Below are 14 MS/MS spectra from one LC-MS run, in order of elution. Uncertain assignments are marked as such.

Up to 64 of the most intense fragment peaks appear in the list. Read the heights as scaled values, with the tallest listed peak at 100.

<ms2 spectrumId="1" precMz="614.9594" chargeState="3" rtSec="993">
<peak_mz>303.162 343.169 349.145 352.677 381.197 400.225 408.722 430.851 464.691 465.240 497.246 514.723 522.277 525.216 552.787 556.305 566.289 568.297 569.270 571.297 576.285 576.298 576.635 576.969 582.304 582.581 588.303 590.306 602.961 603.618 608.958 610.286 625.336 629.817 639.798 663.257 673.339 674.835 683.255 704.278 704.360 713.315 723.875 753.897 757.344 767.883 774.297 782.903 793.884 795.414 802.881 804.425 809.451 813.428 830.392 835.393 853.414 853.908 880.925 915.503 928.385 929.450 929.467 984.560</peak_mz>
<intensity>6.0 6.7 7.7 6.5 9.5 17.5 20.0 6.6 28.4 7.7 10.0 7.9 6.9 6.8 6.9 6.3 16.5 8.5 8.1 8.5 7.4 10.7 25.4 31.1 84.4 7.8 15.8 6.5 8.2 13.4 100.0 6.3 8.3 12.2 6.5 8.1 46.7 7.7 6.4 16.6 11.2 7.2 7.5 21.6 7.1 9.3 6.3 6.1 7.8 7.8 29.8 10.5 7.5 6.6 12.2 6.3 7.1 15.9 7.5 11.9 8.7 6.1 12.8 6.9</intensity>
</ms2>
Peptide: HTVVEHLVSHHS(ph)PQR
Estimated confidence: fairly confident
Not ruled out: HTVVEHLVS(ph)HHSPQR [doubtful]
These differ only in where the modification sits.
Species: Homo sapiens
Peak identities under the best match: 343.169 -> b6-H2O++, 400.225 -> y3, 408.722 -> b7++, 464.691 -> y7++, 465.240 -> y8-H3PO4++, 566.289 -> b5, 582.304 -> parent-H3PO4+++, 590.306 -> y10-H3PO4++, 608.958 -> parent-H2O+++, 629.817 -> b11-H2O++, 673.339 -> b12-H3PO4++, 704.278 -> y5, 704.360 -> y12-H3PO4++, 713.315 -> b12-H2O++, 753.897 -> y13-H3PO4++, 793.884 -> y13-H2O++, 802.881 -> y13++, 804.425 -> y14-H3PO4++, 830.392 -> y7-H3PO4, 853.414 -> y14++, 915.503 -> b8, 928.385 -> y7, 929.467 -> y8-H3PO4

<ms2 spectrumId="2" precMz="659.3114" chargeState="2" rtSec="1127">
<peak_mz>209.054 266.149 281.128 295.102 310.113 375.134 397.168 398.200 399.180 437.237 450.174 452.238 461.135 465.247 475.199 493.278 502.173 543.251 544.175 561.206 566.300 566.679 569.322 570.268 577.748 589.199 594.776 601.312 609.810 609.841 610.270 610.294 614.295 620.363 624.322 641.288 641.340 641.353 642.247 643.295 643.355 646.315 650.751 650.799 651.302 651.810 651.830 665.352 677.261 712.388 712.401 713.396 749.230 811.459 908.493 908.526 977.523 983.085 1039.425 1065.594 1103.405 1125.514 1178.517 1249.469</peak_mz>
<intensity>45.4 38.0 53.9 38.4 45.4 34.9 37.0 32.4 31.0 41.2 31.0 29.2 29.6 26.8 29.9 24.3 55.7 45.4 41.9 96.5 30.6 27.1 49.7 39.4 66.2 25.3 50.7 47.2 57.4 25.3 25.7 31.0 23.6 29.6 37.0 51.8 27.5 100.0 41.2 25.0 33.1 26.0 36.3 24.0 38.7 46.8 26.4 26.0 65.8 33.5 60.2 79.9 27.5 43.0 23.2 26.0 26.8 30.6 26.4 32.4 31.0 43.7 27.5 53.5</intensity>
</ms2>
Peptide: QNS(ph)PVAPTAQPK
Estimated confidence: fairly confident
Not ruled out: n/a
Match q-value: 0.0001
Species: Homo sapiens
Peak identities: 589.199 -> b5-NH3, 624.322 -> y6-NH3, 641.353 -> y6, 650.799 -> parent-NH3++, 677.261 -> b6, 712.401 -> y7, 811.459 -> y8, 908.526 -> y9, 977.523 -> y10-H3PO4

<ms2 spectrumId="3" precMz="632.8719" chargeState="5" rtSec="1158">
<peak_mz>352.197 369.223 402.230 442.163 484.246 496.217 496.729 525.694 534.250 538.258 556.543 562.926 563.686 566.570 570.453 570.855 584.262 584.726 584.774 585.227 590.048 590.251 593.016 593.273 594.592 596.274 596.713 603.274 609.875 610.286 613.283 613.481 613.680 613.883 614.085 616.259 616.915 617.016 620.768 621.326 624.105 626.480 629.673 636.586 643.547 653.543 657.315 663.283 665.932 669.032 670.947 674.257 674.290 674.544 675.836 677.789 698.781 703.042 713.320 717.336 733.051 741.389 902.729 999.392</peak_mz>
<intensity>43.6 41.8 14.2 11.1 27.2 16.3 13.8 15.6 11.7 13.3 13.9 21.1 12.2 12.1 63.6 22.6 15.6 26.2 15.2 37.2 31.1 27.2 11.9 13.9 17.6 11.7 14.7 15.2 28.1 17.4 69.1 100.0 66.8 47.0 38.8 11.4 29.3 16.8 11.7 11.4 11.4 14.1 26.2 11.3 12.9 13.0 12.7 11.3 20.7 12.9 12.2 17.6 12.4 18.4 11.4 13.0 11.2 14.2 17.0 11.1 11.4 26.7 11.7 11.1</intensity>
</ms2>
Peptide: TLHTEDTDHQHTAS(ph)HGEEEALKEDPPR
Estimated confidence: doubtful
Not ruled out: TLHT(ph)EDTDHQHTASHGEEEALKEDPPR [doubtful]; T(ph)LHTEDTDHQHTASHGEEEALKEDPPR [doubtful]; TLHTEDT(ph)DHQHTASHGEEEALKEDPPR [doubtful]
These differ only in where the modification sits.
Peak identities under the best match: 352.197 -> b3, 369.223 -> y3, 484.246 -> y4, 590.048 -> y25^5, 590.251 -> y25^5 13C, 596.274 -> y5-NH3, 613.283 -> y5, 616.915 -> b16+++, 741.389 -> y6

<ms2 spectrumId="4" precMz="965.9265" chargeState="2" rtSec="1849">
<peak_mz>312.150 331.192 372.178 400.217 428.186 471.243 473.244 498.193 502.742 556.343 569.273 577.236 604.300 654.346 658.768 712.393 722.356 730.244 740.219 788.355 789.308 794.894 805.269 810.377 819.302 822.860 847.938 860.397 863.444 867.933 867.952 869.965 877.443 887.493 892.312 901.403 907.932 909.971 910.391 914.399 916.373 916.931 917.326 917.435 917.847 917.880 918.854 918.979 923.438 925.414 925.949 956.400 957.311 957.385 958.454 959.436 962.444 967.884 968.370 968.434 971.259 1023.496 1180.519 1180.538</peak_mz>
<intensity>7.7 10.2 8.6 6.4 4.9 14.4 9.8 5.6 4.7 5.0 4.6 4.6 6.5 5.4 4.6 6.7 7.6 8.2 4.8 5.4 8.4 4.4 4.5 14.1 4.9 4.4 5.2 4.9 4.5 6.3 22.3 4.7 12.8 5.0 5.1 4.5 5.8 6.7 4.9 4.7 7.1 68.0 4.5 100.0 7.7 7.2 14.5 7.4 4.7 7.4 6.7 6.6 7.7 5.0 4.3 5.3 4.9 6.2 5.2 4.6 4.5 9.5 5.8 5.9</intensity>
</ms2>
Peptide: IEEVLS(ph)PEGSPSKS(ph)PSK
Estimated confidence: tentative
Not ruled out: IEEVLSPEGS(ph)PSKS(ph)PSK [doubtful]; IEEVLS(ph)PEGSPSKSPS(ph)K [doubtful]
These differ only in where the modification sits.
Species: Homo sapiens
Peak identities under the best match: 331.192 -> y3, 372.178 -> b3, 400.217 -> y4-H3PO4, 471.243 -> b4, 498.193 -> y4, 577.236 -> int. PSKS(ph)P, 712.393 -> y7-H3PO4, 810.377 -> y7, 860.397 -> y16-H3PO4++, 916.931 -> parent-H3PO4++, 917.435 -> parent-H3PO4++ 13C, 1023.496 -> b10-H3PO4, 1180.519 -> y11

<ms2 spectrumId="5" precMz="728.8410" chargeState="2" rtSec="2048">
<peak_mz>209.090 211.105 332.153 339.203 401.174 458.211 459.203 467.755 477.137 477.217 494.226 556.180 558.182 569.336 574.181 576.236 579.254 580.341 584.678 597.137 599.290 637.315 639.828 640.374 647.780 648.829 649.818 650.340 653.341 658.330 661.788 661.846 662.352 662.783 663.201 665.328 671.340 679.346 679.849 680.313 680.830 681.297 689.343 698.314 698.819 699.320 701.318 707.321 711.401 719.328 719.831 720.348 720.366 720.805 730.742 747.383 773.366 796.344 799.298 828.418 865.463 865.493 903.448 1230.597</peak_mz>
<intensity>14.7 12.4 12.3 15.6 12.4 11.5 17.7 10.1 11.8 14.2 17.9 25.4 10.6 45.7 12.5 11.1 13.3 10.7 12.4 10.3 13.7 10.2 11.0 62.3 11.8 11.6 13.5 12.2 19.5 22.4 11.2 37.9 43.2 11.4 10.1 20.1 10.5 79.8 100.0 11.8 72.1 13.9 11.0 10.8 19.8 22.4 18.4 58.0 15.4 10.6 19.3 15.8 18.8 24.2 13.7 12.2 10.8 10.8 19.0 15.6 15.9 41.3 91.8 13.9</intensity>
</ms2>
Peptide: EPPTS(ph)PGAAPSPLR
Estimated confidence: fairly confident
Not ruled out: n/a
Species: Homo sapiens
Peak identities: 209.090 -> b2-H2O, 467.755 -> y10-H3PO4++, 494.226 -> b5-H3PO4, 569.336 -> y5, 574.181 -> b5-H2O, 640.374 -> y6, 679.849 -> parent-H3PO4++, 711.401 -> y7, 719.328 -> b8-H3PO4, 719.831 -> parent-H2O++, 799.298 -> b8-H2O, 865.493 -> y9, 1230.597 -> y12

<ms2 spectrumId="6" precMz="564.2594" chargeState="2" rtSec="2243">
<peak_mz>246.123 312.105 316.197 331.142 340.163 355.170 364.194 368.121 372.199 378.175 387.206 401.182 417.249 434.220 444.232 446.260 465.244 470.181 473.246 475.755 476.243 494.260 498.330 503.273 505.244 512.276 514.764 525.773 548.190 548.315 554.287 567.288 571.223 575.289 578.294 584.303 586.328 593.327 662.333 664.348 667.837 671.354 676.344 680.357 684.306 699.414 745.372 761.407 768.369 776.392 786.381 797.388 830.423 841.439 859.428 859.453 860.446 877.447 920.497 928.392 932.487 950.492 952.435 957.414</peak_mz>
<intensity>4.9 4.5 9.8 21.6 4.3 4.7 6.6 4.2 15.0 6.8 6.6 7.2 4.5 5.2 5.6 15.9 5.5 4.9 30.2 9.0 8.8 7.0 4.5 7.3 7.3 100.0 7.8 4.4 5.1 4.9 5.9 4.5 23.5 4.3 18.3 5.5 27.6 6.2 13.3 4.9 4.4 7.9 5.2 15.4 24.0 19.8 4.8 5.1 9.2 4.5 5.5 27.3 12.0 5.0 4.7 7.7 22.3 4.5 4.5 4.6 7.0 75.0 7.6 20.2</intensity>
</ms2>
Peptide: AVC(cam)LLTGAS(ph)R
Estimated confidence: confident
Not ruled out: n/a
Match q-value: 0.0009
Species: Homo sapiens
Peak identities: 331.142 -> b3, 372.199 -> y4-H3PO4, 387.206 -> int. C(cam)LL, 444.232 -> b4, 470.181 -> y4, 473.246 -> y5-H3PO4, 571.223 -> y5, 586.328 -> y6-H3PO4, 684.306 -> y6, 699.414 -> y7-H3PO4, 797.388 -> y7, 859.453 -> y8-H3PO4, 957.414 -> y8

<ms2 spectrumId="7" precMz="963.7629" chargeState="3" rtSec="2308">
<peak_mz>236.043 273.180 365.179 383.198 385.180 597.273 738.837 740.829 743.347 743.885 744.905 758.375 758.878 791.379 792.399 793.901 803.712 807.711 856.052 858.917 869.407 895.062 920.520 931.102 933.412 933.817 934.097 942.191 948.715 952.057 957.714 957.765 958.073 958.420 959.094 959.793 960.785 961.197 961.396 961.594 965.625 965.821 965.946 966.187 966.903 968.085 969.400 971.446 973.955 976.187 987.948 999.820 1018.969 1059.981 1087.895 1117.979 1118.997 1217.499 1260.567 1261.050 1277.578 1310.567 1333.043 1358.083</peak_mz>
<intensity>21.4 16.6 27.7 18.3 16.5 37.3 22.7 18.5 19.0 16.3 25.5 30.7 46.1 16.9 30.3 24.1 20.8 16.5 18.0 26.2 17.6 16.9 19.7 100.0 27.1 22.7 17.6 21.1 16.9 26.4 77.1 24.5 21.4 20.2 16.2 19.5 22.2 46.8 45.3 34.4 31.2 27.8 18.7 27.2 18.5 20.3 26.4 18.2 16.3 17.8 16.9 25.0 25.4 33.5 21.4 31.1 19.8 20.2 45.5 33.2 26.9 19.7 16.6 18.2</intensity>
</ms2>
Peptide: (pyro)-QATVSWDSGGSDEAPPKPSRPGY(ph)PSPR
Estimated confidence: leaning
Not ruled out: (pyro)-QATVSWDSGGSDEAPPKPSRPGYPS(ph)PR [doubtful]
These differ only in where the modification sits.
Species: Homo sapiens
Peak identities under the best match: 365.179 -> b4-H2O, 383.198 -> b4, 597.273 -> y10++, 758.375 -> y13++, 758.878 -> y13++ 13C, 793.901 -> y14++, 931.102 -> parent-H3PO4+++, 957.765 -> parent-H2O+++, 958.073 -> parent-NH3+++, 987.948 -> y18++, 1018.969 -> b20++, 1059.981 -> y20++, 1217.499 -> b23++, 1358.083 -> b26++

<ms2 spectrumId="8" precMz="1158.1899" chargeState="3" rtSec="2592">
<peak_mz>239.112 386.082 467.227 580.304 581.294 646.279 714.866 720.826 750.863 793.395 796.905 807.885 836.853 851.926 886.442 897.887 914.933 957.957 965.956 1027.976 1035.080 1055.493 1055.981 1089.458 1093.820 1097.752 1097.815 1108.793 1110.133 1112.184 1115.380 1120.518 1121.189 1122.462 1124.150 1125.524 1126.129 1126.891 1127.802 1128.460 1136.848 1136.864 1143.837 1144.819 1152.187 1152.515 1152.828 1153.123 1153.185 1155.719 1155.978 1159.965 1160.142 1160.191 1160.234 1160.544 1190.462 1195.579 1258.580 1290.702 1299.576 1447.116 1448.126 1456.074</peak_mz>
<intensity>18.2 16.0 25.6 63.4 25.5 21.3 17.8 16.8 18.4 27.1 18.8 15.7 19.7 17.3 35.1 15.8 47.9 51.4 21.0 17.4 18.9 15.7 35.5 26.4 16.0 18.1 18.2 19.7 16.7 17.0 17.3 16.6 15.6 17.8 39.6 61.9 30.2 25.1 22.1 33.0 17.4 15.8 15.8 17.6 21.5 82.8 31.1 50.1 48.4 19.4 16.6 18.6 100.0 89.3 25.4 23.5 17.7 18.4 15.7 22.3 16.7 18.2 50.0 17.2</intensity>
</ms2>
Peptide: HTEVLPAEEENDS(ph)LGADGTHGAGAM(ox)ESAAGVLIK
Estimated confidence: tentative
Not ruled out: n/a
Peak identities: 239.112 -> b2, 467.227 -> b4, 580.304 -> b5, 793.395 -> y17++, 886.442 -> y19++, 914.933 -> y20++, 1120.518 -> y24-H3PO4++, 1125.524 -> parent-H3PO4+++, 1136.848 -> parent-CH4SO+++, 1152.187 -> parent-H2O+++, 1152.515 -> parent-NH3+++, 1155.978 -> b22++, 1447.116 -> y29++

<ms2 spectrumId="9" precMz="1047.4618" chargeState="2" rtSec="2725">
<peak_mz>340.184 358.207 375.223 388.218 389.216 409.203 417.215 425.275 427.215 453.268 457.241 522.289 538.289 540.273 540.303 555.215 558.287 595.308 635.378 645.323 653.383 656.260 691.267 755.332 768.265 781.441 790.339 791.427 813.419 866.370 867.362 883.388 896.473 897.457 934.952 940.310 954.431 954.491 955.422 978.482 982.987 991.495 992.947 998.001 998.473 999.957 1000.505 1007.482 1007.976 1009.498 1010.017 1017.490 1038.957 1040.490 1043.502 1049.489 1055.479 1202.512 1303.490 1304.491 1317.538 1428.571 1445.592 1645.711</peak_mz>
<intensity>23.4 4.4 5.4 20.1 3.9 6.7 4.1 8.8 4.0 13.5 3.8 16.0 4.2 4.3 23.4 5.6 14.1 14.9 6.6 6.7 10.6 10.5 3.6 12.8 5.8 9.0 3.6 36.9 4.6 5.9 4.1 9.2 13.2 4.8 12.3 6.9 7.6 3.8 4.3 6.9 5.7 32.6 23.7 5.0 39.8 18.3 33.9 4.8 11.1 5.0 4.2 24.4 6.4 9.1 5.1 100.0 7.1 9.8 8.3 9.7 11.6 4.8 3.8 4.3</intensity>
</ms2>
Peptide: S(ph)DRGSGQGDSLYPVGYLDK
Estimated confidence: leaning
Not ruled out: SDRGS(ph)GQGDSLYPVGYLDK [doubtful]
These differ only in where the modification sits.
Species: Homo sapiens
Peak identities under the best match: 375.223 -> y3, 538.289 -> y4, 595.308 -> y5, 768.265 -> b7, 791.427 -> y7, 940.310 -> b9, 954.491 -> y8, 998.473 -> parent-H3PO4++, 1303.490 -> b12, 1304.491 -> b12 13C

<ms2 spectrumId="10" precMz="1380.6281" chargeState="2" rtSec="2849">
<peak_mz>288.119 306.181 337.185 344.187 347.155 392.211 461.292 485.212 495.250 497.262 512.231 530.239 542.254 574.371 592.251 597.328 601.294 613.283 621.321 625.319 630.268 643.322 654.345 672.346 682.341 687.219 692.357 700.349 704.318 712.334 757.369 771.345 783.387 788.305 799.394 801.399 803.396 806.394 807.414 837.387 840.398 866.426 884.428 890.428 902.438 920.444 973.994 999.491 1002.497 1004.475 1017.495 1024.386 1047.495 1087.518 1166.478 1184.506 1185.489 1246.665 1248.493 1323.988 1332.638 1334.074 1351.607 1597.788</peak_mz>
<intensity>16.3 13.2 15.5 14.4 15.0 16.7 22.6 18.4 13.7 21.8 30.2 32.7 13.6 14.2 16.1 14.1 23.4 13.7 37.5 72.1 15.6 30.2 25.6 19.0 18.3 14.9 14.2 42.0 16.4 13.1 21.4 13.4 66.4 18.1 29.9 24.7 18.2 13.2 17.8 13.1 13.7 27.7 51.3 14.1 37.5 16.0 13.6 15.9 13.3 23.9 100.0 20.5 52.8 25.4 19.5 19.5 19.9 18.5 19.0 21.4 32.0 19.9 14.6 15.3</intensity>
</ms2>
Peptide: GELETLGTTYPAETLS(ph)PGGNATQSGTK
Estimated confidence: confident
Not ruled out: n/a
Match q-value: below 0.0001
Species: Homo sapiens
Peak identities: 392.211 -> y4, 512.231 -> b5-H2O, 530.239 -> b5, 621.321 -> y6, 625.319 -> b6-H2O, 643.322 -> b6, 682.341 -> b7-H2O, 692.357 -> y7, 700.349 -> b7, 783.387 -> b8-H2O, 799.394 -> y17-H3PO4++, 801.399 -> b8, 806.394 -> y8, 884.428 -> b9-H2O, 902.438 -> b9, 920.444 -> y10, 999.491 -> y11-H2O, 1017.495 -> y11, 1047.495 -> b10-H2O, 1166.478 -> y12-H2O, 1184.506 -> y12, 1597.788 -> y17-H3PO4

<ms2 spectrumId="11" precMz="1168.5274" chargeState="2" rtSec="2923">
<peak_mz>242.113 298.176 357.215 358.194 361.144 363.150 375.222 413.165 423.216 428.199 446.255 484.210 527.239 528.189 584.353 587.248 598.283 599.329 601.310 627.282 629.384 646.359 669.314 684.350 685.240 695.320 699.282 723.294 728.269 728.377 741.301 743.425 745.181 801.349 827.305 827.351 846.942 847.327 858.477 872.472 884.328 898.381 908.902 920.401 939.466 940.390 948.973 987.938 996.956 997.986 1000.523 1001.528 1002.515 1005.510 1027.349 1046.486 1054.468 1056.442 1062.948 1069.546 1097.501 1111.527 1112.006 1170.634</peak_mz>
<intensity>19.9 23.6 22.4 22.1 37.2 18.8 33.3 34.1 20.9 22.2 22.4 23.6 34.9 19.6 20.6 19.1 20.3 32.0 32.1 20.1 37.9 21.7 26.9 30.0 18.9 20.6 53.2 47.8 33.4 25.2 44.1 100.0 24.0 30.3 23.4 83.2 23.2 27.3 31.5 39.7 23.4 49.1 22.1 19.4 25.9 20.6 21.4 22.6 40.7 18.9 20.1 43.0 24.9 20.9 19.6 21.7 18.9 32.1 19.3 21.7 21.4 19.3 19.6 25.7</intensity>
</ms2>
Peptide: VEDPEEGAAASIS(ph)QEPSLADIK
Estimated confidence: fairly confident
Not ruled out: VEDPEEGAAAS(ph)ISQEPSLADIK [doubtful]
These differ only in where the modification sits.
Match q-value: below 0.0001
Peak identities under the best match: 298.176 -> int. PSL, 357.215 -> y3-H2O, 358.194 -> y3-NH3, 375.222 -> y3, 413.165 -> int. PEEG, 446.255 -> y4, 699.282 -> b6, 743.425 -> y7, 872.472 -> y8, 898.381 -> b9, 987.938 -> y19-H2O++, 996.956 -> y19++, 1000.523 -> y9, 1054.468 -> y20++, 1056.442 -> b11, 1069.546 -> y10-H3PO4

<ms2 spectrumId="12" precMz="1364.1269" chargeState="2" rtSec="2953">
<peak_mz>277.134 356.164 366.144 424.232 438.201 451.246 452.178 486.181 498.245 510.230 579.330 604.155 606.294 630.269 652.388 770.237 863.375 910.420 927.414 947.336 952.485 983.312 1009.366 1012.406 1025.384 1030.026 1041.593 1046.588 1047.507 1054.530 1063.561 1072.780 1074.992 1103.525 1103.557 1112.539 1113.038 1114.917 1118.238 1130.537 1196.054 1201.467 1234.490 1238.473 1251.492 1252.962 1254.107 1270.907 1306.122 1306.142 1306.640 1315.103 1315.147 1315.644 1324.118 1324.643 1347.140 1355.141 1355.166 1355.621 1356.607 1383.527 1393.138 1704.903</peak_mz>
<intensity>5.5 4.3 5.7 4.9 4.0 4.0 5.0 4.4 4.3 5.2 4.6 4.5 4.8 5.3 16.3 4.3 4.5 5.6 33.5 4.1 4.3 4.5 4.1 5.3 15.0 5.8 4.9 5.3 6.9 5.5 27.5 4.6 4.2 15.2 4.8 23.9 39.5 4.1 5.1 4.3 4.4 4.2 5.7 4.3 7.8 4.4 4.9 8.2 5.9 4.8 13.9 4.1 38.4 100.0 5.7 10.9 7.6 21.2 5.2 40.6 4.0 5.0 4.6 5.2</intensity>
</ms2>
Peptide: EATSDPSRT(ph)PEEEPLNLEGLVAHR
Estimated confidence: doubtful
Not ruled out: EATSDPS(ph)RTPEEEPLNLEGLVAHR [doubtful]
These differ only in where the modification sits.
Peak identities under the best match: 486.181 -> b5-H2O, 652.388 -> y6, 927.414 -> b9-H3PO4, 1025.384 -> b9, 1063.561 -> y19-H3PO4++, 1103.525 -> y19-H2O++, 1112.539 -> y19++, 1113.038 -> y19++ 13C, 1251.492 -> b11, 1315.147 -> parent-H3PO4++, 1315.644 -> parent-H3PO4++ 13C, 1355.141 -> parent-H2O++, 1355.621 -> parent-NH3++

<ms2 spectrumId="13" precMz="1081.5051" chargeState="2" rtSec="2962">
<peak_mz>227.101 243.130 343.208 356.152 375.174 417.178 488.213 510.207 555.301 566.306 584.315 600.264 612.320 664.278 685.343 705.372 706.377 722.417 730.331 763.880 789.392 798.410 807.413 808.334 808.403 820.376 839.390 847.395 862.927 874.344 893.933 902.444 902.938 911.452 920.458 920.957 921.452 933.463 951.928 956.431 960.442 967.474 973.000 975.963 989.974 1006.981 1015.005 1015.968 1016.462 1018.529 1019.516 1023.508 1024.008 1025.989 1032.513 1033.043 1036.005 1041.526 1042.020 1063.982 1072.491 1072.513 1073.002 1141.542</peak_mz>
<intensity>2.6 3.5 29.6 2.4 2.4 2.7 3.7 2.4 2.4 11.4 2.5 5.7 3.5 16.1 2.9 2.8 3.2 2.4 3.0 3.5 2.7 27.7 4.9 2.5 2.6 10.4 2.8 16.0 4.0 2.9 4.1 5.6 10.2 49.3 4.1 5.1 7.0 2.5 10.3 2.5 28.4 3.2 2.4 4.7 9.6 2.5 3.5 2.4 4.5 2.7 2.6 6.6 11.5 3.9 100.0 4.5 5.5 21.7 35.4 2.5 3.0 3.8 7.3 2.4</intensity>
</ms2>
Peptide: IEPEPFENC(cam)LLRPGS(ph)PAR
Estimated confidence: confident
Not ruled out: n/a
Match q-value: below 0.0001
Species: Homo sapiens
Peak identities: 227.101 -> int. EP, 243.130 -> b2, 343.208 -> y3, 488.213 -> int. PFEN, 510.207 -> y4, 566.306 -> y6-H3PO4, 600.264 -> int. PEPFE, 664.278 -> y6, 789.392 -> b13-H2O++, 820.376 -> y7, 847.395 -> y14++, 862.927 -> y15-H3PO4++, 911.452 -> y16-H3PO4++, 933.463 -> y8, 951.928 -> y16-NH3++, 956.431 -> b8, 960.442 -> y16++, 1015.968 -> y17-H2O++, 1016.462 -> y17-H2O++ 13C, 1032.513 -> parent-H3PO4++, 1073.002 -> parent-NH3++

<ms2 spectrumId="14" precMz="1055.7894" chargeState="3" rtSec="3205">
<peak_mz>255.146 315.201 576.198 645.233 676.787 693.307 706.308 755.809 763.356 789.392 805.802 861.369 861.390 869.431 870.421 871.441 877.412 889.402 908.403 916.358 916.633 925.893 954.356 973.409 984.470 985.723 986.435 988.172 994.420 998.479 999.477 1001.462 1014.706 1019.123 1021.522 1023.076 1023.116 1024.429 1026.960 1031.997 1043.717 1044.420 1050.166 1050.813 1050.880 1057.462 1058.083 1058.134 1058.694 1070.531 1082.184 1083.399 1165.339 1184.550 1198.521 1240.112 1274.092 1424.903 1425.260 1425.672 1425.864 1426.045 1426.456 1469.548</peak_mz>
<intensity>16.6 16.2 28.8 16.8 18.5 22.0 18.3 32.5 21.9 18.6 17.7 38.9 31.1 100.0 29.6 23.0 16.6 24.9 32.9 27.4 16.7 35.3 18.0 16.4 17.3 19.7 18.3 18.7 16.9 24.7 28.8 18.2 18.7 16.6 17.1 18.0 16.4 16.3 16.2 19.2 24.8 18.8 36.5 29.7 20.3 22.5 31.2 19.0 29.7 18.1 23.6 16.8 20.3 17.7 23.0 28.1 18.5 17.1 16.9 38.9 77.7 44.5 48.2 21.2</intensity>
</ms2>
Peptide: T(ph)EVEETAGSVPAEELVEMDAEPQEAEPAK
Estimated confidence: tentative
Not ruled out: TEVEETAGS(ph)VPAEELVEMDAEPQEAEPAK [doubtful]
These differ only in where the modification sits.
Peak identities under the best match: 315.201 -> y3, 763.356 -> y14-H2O++, 869.431 -> y8, 998.479 -> y9, 999.477 -> y9 13C, 1023.116 -> parent-H3PO4+++, 1184.550 -> y11

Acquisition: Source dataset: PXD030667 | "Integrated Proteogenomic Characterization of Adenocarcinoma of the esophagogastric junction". Species sampled: Homo sapiens. Digest: trypsin. Run on autoflex.